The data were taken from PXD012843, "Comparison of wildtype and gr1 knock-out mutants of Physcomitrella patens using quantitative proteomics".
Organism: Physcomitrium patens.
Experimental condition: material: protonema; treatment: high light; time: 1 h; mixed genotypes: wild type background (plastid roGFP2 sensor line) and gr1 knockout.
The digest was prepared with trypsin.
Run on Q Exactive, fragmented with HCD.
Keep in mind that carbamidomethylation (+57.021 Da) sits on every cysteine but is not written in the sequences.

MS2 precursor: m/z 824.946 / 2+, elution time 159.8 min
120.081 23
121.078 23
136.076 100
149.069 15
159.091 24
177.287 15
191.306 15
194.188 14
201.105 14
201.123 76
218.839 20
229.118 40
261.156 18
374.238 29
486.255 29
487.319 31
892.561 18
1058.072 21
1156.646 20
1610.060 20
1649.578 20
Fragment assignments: 261.156 (y_2+ +NK), 374.238 (y_3+ +I), 487.319 (y_4+ +I), 1156.646 (y_11+), 229.118 (b_2+ +DI), 201.123 (a_2+), 136.076 (immonium Y)
Top hit: DIYTGDGVEIVIINK
Conf.: probable, 90%
Explained intensity: 53%; Measured neutral mass: 1647.877 Da; Order not shown by the fragments: D1-I2, Y3-T4, G5-V11, N14-K15